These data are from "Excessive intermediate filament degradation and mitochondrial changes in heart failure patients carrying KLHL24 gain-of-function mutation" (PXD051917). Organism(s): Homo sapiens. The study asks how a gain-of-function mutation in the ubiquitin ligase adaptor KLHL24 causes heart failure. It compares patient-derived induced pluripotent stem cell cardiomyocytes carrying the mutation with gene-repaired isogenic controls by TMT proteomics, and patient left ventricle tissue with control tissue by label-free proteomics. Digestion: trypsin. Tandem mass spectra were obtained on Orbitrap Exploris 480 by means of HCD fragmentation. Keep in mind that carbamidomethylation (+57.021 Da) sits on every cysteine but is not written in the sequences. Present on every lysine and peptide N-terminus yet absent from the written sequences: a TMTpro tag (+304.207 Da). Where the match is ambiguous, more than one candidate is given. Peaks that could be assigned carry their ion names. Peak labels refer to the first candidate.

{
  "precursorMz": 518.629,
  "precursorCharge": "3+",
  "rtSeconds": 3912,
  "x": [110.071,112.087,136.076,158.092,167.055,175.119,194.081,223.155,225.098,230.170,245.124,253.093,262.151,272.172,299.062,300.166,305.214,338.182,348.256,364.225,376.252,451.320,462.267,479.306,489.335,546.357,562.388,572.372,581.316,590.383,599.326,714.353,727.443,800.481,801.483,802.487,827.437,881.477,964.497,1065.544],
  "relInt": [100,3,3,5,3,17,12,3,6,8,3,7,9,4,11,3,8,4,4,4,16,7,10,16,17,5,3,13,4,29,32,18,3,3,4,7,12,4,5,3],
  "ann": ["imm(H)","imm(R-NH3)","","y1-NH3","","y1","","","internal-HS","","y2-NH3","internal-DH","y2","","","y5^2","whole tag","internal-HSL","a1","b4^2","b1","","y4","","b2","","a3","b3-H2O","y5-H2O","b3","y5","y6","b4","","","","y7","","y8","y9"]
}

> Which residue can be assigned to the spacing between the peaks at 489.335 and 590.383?
The peaks are 101.048 apart, matching threonine (T) with residue mass 101.048.

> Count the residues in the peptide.
It has 11 residues.

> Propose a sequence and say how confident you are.
ALTHIDHSLSR [99%]